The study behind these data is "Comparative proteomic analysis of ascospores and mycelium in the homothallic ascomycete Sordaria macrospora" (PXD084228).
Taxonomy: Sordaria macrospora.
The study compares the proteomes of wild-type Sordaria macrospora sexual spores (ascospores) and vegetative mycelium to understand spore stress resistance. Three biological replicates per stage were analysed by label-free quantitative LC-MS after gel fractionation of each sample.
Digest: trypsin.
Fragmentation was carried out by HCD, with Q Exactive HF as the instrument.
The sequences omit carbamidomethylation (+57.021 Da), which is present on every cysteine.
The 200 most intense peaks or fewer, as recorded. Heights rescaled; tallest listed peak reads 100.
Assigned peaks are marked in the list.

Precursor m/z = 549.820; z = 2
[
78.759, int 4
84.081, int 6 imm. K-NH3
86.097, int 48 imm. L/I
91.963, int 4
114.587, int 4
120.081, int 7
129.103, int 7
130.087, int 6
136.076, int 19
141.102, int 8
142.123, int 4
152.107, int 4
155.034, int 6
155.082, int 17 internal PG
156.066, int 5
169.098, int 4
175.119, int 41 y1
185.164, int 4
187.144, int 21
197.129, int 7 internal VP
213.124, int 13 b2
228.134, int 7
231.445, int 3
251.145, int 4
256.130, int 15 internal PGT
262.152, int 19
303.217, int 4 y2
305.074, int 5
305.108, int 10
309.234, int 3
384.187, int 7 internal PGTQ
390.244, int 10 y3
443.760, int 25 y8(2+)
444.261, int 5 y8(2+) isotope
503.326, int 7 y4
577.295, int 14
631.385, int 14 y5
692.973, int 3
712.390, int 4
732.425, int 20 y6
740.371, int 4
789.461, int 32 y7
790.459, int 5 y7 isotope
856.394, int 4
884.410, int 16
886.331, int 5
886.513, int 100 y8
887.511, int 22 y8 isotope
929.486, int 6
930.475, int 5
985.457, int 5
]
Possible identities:
* [Acetyl]-AVPGTQISKR - near certain
Mods: acetylation on the N-terminus
Monoisotopic mass: 1097.6193 Da
Bond coverage: 8 of 9
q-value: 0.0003
Stretches of unproven order: A1-V2